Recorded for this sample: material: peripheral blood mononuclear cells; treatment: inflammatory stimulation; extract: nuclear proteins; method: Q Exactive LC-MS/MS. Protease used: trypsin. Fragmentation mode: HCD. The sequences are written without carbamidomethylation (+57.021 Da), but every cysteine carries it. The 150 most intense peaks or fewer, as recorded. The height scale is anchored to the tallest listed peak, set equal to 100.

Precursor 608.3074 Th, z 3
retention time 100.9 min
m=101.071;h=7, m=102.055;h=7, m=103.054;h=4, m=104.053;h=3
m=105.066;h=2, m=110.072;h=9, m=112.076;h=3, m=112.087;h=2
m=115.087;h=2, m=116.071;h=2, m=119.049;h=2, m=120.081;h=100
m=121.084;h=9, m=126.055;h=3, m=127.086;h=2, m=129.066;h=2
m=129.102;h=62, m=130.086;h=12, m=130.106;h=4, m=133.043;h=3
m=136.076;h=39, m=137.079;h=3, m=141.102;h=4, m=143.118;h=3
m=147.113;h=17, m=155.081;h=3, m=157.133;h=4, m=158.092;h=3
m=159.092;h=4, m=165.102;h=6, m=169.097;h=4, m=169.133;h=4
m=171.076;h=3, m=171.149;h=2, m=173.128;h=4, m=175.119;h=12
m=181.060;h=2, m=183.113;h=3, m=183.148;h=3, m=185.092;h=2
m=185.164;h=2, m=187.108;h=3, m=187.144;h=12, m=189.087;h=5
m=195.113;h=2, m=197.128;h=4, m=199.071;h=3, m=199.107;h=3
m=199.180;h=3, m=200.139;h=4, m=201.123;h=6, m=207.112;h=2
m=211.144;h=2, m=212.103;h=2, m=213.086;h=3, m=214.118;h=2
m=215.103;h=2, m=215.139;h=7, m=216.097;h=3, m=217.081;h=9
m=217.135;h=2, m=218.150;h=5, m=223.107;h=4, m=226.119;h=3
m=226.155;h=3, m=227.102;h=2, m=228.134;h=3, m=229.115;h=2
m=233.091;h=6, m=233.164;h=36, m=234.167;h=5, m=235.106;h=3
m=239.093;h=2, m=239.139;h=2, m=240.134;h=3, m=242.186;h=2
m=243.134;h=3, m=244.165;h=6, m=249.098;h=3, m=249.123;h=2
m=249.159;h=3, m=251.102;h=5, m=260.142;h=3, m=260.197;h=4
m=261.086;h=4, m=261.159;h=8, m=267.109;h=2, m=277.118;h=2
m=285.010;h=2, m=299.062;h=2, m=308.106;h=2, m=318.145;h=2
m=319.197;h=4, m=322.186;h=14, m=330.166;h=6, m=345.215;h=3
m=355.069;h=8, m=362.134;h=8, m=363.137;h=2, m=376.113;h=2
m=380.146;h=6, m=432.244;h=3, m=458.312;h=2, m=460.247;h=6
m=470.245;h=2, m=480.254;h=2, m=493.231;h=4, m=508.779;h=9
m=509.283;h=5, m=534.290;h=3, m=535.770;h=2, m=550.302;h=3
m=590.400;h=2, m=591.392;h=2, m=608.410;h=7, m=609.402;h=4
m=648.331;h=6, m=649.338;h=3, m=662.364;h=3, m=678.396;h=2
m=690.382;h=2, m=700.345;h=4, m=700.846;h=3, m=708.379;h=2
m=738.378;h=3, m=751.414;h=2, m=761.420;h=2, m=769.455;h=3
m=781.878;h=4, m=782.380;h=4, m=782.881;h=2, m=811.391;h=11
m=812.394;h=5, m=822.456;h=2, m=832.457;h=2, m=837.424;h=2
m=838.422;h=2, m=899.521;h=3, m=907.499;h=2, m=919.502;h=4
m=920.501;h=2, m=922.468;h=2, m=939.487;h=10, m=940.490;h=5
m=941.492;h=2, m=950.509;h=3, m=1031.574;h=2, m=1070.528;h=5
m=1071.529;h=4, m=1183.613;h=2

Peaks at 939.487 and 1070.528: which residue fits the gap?
The gap comes to 131.041. The residue that fits is methionine (M), residue mass 131.040.

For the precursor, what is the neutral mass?
1821.900 Da, calculated as (m/z − 1.00728) × 3.

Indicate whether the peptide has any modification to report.
Nope.

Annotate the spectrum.
- 101.071: Imm-Q
- 102.055: Imm-E
- 104.053: Imm-M
- 120.081: Imm-F
- 121.084: Imm-F isotope
- 129.102: y_1-H2O
- 130.086: y_1-NH3
- 130.106: y_1-H2O isotope
- 136.076: Imm-Y
- 137.079: Imm-Y isotope
- 147.113: y_1
- 189.087: int(SE-CO)
- 199.071: int(SE-H2O)
- 200.139: y_2-H2O
- 201.123: y_2-NH3
- 215.139: int(EL-CO)
- 216.097: int(SQ)
- 217.081: int(SE)
- 218.150: y_2
- 223.107: int(YS-CO)
- 233.091: int(YS-H2O)
- 233.164: a_2
- 234.167: a_2 isotope
- 243.134: int(EL)
- 251.102: int(YS)
- 260.142: int(MK)
- 261.159: b_2
- 319.197: y_3
- 330.166: int(SEL)
- 362.134: int(YSE-H2O)
- 363.137: int(YSE-H2O) isotope
- 380.146: int(YSE)
- 470.245: y_8^2
- 493.231: int(LYSE)
- 534.290: y_5
- 535.770: y_9^2
- 648.331: y_6
- 649.338: y_6 isotope
- 700.345: y_12^2
- 700.846: y_12^2 isotope
- 781.878: y_13^2
- 782.380: y_13^2 isotope
- 782.881: y_13^2 2nd isotope
- 811.391: y_7
- 812.394: y_7 isotope
- 922.468: y_8-NH3
- 939.487: y_8
- 940.490: y_8 isotope
- 941.492: y_8 2nd isotope
- 1070.528: y_9
- 1071.529: y_9 isotope
- 1183.613: y_10

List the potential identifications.
FLYSELMKYNSQTAK
ID confidence: 99%
Other possibilities: n/a